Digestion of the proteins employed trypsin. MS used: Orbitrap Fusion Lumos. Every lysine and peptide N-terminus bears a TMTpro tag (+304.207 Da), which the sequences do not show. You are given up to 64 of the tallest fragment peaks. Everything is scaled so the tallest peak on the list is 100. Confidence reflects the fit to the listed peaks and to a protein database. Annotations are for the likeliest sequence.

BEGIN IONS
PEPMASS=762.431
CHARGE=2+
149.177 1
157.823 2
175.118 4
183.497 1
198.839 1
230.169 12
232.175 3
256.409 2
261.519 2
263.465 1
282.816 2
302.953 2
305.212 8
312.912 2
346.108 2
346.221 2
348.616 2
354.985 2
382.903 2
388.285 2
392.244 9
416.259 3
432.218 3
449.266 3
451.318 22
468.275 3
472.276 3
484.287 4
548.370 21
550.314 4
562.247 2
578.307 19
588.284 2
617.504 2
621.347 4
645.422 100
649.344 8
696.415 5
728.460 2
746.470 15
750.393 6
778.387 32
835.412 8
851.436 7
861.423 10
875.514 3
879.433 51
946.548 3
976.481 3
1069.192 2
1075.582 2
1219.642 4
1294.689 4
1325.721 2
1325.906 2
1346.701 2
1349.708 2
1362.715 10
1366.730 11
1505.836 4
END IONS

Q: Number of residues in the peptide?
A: Residue count: 9.

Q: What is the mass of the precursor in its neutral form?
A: 1522.847 Da. Working: subtract the proton mass 1.00728 from the m/z, then multiply by 2.

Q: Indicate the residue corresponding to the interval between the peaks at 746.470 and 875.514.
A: The gap amounts to 129.044; the matching residue is glutamate (E) at residue mass 129.043.

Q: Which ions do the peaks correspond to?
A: y1 at 451.32; y2 at 548.37; y3 at 645.42; y4 at 746.47; y5 at 875.51; y6 at 946.55; y7 at 1075.58; b1 at 392.24; b2 at 449.27; b3 at 578.31; b4 at 649.34; b5 at 778.39; b6 at 879.43; b7 at 976.48; y4-H2O at 728.46; b6-H2O at 861.42; a3 at 550.31; a4 at 621.35; a5 at 750.39; a6 at 851.44; intact tag at 305.21

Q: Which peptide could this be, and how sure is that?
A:
1. SGEAETPPK	99%

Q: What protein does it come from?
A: BAG family molecular chaperone regulator 3 (Bag3, Q9JLV1), residues 415 to 423.

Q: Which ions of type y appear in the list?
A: y1, y2, y3, y4, y5, y6 and y7.